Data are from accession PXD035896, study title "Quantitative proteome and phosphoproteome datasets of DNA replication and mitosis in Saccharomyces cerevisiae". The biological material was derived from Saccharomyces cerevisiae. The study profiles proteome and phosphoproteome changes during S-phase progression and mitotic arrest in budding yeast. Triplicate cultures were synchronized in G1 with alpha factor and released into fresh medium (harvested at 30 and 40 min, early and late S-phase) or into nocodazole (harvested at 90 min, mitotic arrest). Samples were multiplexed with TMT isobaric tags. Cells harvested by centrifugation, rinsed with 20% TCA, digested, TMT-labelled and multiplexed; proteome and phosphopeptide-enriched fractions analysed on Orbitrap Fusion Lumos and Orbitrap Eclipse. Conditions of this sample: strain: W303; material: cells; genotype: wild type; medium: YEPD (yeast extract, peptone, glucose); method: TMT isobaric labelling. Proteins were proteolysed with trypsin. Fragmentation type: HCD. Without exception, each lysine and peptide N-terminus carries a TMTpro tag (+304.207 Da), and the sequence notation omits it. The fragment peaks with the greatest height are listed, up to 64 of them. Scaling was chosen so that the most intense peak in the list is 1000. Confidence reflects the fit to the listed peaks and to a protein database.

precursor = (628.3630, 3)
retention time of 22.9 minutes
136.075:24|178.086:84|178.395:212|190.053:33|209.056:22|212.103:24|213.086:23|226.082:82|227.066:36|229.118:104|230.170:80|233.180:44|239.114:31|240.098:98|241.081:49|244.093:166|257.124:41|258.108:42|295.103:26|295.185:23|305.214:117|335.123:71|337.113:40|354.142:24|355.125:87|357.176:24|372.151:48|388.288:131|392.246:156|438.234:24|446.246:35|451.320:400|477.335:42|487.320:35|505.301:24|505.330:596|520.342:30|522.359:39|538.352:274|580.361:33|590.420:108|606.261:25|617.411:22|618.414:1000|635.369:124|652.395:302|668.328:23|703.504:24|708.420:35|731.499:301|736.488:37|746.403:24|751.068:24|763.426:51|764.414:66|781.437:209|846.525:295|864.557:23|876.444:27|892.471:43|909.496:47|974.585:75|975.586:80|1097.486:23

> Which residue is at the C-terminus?
K (lysine).

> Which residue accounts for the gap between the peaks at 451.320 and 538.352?
Peak-to-peak difference 87.032; matches serine (S), residue mass 87.032.

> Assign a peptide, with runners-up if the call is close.
SLIIDQQENSK (confidence 0.99)

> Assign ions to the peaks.
b3 618.414
b2 505.330
y1 451.320
y3 652.395
b4 731.499
b5 846.525
y2 538.352
y4 781.437
internal-DQ 244.093
b1 392.246
y3-NH3 635.369
tag ion 305.214
a3 590.420
internal-ID 229.118
internal-QE-H2O 240.098
b6 iso1 975.586
b6 974.585
y4-NH3 764.414
y4-H2O 763.426
internal-DQQ 372.151
y5 909.496
y5-NH3 892.471
internal-QE 258.108
a2 477.335
internal-QQ 257.124
y5-H2O(2+) 446.246
b2-H2O 487.320
y2-H2O 520.342
internal-IDQ 357.176
a4 703.504

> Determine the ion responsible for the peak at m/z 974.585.
The peak at m/z 974.585 comes from b6, that is, the first 6 residues (SLIIDQ), charge 1+.